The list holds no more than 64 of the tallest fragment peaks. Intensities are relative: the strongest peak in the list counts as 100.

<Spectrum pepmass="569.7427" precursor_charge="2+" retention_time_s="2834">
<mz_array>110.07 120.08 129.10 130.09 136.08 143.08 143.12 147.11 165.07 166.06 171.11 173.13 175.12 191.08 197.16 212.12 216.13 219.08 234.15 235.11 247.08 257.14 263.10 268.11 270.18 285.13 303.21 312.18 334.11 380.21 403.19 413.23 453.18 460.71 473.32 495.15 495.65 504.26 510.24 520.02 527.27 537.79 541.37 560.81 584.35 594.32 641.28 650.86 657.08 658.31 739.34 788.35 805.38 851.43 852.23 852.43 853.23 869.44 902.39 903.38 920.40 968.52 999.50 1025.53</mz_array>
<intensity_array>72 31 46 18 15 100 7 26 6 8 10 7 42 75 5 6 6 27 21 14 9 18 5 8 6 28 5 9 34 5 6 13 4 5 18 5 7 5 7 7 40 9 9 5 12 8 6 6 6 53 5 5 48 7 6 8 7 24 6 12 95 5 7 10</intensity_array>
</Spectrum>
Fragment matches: H immonium = 110.07, F immonium = 120.08, y_1 = 175.12, a_2 = 191.08, b_2 = 219.08, int(DF-28) = 235.11, int(MD) = 247.08, int(DF) = 263.10, y_2 = 312.18, b_3 = 334.11, y_6^2 = 403.19, y_3 = 413.23, y_7^2 = 460.71, y_4-17 = 510.24, y_4 = 527.27, y_5-17 = 641.28, y_5 = 658.31, y_6-17 = 788.35, y_6 = 805.38, y_7-18 = 902.39, y_7-17 = 903.38, y_7 = 920.40
Hits:
  SMDFMNTHR (very high)
Modified residues: none
Elemental formula: C46H71N15O15S2
Theoretical neutral mass: 1137.4695 Da
Precursor error: +1.1 ppm
Cleavages seen: 7 of 8
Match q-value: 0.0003
Measured neutral mass: 1137.471 Da
Stretches of unproven order: S1-M2

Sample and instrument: The proteins underwent trypsin digestion. Instrument and fragmentation method: Orbitrap Exploris 480, HCD.